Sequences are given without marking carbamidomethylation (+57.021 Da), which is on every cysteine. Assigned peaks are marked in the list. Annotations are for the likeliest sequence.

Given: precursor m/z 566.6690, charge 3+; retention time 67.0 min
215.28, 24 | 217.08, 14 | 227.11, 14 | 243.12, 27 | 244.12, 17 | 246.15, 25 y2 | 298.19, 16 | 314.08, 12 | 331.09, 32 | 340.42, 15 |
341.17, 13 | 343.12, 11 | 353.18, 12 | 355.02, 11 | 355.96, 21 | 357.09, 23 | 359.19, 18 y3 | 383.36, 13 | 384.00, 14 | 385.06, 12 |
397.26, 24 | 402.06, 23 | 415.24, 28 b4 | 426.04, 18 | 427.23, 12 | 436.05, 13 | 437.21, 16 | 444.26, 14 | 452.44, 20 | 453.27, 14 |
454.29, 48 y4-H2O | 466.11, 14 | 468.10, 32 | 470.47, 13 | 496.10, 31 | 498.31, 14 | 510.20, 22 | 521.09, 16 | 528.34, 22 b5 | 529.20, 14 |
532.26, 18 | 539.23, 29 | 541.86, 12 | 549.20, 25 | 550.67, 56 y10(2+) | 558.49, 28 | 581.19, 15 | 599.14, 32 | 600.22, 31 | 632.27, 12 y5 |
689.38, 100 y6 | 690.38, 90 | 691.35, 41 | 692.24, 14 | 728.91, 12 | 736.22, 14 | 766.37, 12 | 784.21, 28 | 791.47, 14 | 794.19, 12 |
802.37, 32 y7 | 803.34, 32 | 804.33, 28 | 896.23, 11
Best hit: TALELAPSLLGCLLVK, high
Modifications: only the fixed ones
Calculated mass: 1696.9797 Da
Cleavages seen: 8 of 15
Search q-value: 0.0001
Neutral mass: 1696.985 Da
Residues whose order the peaks leave open: T1-E4, P7-L9, C12-L13, V15-K16

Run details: Origin (species): Bacillus subtilis subsp. subtilis NCIB 3610 = ATCC 6051 = DSM 10. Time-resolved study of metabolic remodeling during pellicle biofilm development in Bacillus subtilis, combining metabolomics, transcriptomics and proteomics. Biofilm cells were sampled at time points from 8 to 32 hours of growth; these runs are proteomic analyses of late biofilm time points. Experimental condition: strain: NCIB 3610; material: pellicle biofilm cells; time: 32 h. enzyme=trypsin. MS2 fragmentation method: HCD. The fragment scans are low resolution (about ±0.5 m/z).